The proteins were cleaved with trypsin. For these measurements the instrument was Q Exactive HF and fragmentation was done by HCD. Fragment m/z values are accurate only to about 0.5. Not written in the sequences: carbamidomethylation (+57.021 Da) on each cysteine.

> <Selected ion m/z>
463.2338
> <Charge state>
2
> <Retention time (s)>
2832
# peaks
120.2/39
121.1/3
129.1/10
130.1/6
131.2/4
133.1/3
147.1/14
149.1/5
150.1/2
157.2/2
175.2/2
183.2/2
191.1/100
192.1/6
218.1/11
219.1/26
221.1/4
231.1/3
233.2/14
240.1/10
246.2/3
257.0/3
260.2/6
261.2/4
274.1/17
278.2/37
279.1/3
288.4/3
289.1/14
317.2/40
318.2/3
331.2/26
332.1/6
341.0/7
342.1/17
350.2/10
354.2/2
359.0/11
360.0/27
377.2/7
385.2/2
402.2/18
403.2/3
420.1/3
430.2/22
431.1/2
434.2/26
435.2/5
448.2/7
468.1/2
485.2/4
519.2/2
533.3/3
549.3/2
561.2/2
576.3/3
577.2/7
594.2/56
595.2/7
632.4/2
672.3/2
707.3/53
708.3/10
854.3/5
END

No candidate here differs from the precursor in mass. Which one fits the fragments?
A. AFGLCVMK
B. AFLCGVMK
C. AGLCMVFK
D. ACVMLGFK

The answer is AFLCGVMK, option B. Matches (b and y ions) = 8 for A, 12 for B, 6 for C and 5 for D.

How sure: 99%
Explained peaks:
a2	191.1
y5	594.2
y6	707.3
immonium F	120.2
y2	278.2
b2	219.1
y4	434.2
y1	147.1
y4(2+)	218.1
y6+i	708.3
y1-H2O	129.1
y5+i	595.2
y3	377.2
y5-NH3	577.2
y2-H2O	260.2
y4+i	435.2
y7	854.3
y5-H2O	576.3
b5	549.3
y6(2+)	354.2